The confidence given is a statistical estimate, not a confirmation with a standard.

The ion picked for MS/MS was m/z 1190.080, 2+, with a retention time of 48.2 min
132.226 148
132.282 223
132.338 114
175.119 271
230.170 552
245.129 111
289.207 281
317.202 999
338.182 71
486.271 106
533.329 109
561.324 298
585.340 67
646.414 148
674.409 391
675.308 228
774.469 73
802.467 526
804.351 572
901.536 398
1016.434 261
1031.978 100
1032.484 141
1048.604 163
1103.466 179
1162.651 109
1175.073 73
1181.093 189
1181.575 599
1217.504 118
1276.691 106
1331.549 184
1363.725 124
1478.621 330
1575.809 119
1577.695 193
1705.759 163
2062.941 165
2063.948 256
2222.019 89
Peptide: [TMT6plex]-SPFLQVFNNSPDESSYYR [near certain, 99%]
Elemental formula: C105[13C]4H156N25[15N]O34; Monoisotopic mass: 2378.1382 Da; Stretches of unproven order: P2-F3, P11-D12, S14-Y16
Assignments:
175.119  y1
230.170  whole tag
245.129  int. PF
289.207  a1
317.202  b1
338.182  y2
486.271  int. PFLQ
533.329  a3
561.324  b3
585.340  int. PFLQV
646.414  a4
674.409  b4
675.308  y5
774.469  a5
802.467  b5
804.351  y6
901.536  b6
1016.434  y8
1031.978  y17 2+
1032.484  y17 2+ isotope
1048.604  b7
1103.466  y9
1162.651  b8
1181.575  prec-NH3 2+
1217.504  y10
1276.691  b9
1331.549  y11
1363.725  b10
1478.621  y12
1575.809  b12
1577.695  y13
1705.759  y14
2062.941  y17
2063.948  y17 isotope

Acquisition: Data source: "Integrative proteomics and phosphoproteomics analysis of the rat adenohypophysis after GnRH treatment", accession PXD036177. Species: Rattus norvegicus. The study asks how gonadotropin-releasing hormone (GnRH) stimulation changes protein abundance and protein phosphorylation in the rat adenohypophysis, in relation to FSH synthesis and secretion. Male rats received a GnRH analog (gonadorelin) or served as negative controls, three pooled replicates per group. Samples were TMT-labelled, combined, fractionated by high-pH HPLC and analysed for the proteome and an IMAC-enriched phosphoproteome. The sample was digested using trypsin. Fragment spectra were generated by HCD and measured on Q Exactive HF.